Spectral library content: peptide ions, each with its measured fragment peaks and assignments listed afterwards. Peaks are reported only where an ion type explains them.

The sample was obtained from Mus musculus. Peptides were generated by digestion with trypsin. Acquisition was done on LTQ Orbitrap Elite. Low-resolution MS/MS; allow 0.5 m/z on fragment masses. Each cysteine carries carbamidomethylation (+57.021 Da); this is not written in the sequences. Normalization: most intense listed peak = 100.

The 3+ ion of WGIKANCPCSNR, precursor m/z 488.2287
317.2 76 y5^2
335.7 54 b6^2
358.2 21 y3-18
376.0 35 y3
416.0 80 b7^2
468.2 29 b4-17
536.4 24 y4
610.5 29 y10^2
633.2 100 y5
634.3 32 y5+i
638.9 43 y11^2
Match probability: 0.99

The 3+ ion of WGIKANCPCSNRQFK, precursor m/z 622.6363
244.1 21 b2
519.1 18 y8^2
560.9 56 y14^3
587.7 100 b10^2
655.9 31 y10^2
691.4 86 y11^2
755.4 25 y12^2
761.5 13 y6-18
787.3 22 b13^2
840.8 64 y14^2
860.9 23 b14^2
Match probability: 0.99

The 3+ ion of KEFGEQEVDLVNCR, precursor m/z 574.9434
335.3 14 y2
425.1 24 b7^2
449.1 94 y3
450.2 19 y3+i
532.1 40 b9^2
548.2 100 y4
549.3 26 y4+i
588.5 67 b10^2
638.0 99 b11^2
695.0 13 b12^2
733.8 14 y12^2
776.4 62 y6
777.4 22 y6+i
848.5 17 b7
Match probability: 0.99